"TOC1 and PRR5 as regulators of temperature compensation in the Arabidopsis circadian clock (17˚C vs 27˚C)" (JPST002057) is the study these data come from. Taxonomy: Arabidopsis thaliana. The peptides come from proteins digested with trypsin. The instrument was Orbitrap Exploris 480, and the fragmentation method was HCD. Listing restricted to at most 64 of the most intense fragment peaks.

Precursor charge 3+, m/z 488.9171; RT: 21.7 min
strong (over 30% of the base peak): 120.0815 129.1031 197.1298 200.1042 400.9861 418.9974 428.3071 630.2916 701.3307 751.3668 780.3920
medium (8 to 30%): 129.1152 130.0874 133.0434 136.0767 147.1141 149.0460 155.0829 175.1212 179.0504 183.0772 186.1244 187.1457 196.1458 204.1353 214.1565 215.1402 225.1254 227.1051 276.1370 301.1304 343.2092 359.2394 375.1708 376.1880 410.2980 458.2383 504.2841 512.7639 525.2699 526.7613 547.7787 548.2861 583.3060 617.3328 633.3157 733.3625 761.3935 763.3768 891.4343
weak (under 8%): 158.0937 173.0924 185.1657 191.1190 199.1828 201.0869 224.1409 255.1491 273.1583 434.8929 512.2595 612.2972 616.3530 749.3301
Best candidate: QLEASGKPESFSGK 99%
Formula: C63H101N17O23 | Mass error: +2.6 ppm | Share of listed intensity explained: 31% | Bond coverage: 7 of 13 | Observed mass: 1463.729 Da
Matched peaks: 120.08 Imm-F | 129.10 y1-H2O | 130.09 y1-NH3 | 147.11 y1 | 186.12 y2-H2O | 204.14 y2 | 214.16 a2 | 224.14 b2-H2O | 225.13 b2-NH3 | 273.16 y3-H2O | 376.19 y7²⁺ | 512.26 y10²⁺ | 512.76 y10²⁺ M+1 | 525.27 y5 | 547.78 y11²⁺ | 612.30 y12²⁺ | 733.36 y7-H2O | 751.37 y7